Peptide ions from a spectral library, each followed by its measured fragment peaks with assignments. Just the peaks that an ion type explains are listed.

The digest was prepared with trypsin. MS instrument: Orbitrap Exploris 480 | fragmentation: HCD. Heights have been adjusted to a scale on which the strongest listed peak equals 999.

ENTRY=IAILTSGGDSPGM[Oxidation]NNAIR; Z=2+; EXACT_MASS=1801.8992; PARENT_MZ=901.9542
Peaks
157.133: 231 "a2"
175.118: 840 "y1"
185.128: 966 "b2"
288.201: 112 "y2"
298.211: 999 "b3"
310.213: 119 "int. ILT-H2O"
328.222: 105 "int. ILT"
383.299: 131 "a4"
399.259: 188 "int. AILT"
411.294: 129 "b4"
744.350: 101 "y15-H2O++"
824.438: 414 "y8-CH4SO"
888.432: 636 "y8"
911.469: 430 "y9-CH4SO"
975.466: 478 "y9"
1026.493: 110 "y10-CH4SO"
1083.507: 194 "y11-CH4SO"
1140.529: 574 "y12-CH4SO"
1147.512: 181 "y11"
1204.528: 458 "y12"
1227.572: 682 "y13-CH4SO"
1291.569: 652 "y13"
1328.609: 581 "y14-CH4SO"
1392.622: 619 "y14"
1441.700: 279 "y15-CH4SO"
1505.699: 153 "y15"
END
Certainty: 0.99